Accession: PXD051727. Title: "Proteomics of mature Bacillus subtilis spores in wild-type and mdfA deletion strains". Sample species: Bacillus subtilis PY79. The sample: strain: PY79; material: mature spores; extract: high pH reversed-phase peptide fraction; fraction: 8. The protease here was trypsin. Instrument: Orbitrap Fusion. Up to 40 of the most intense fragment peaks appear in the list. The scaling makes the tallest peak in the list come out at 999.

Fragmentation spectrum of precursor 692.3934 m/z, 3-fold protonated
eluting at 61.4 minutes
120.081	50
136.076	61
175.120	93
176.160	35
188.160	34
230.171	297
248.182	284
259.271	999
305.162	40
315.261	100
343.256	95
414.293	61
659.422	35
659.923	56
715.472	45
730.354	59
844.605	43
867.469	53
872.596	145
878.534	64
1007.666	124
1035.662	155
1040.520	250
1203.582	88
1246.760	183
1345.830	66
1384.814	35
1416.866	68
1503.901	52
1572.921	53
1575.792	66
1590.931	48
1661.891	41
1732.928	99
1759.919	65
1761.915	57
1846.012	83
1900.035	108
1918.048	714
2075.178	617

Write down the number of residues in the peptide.
Length: 14 residues.

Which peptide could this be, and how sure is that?
[+229.1629]-IATK[+229.1629]YPNVASSYFR
Estimated confidence: 99%

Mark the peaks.
120.08 immonium F
136.08 immonium Y
175.12 y1
230.17 intact tag
305.16 y2-NH3
315.26 a1
343.26 b1
414.29 b2
730.35 y6
844.61 a4
872.60 b4
1007.67 a5
1035.66 b5
1040.52 y9
1203.58 y10
1246.76 b7
1345.83 b8
1416.87 b9
1503.90 b10
1572.92 b11-H2O
1590.93 b11
1661.89 y12
1732.93 y13
2075.18 p

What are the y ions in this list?
y1, y6, y9, y10, y12 and y13.

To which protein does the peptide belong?
ATP phosphoribosyltransferase (hisG, O34520), residues 114 to 127.

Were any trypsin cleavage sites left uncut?
1: after K4.

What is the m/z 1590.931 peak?
The ion b11 accounts for m/z 1590.931: the first 11 residues (IATKYPNVASS), charge 1+.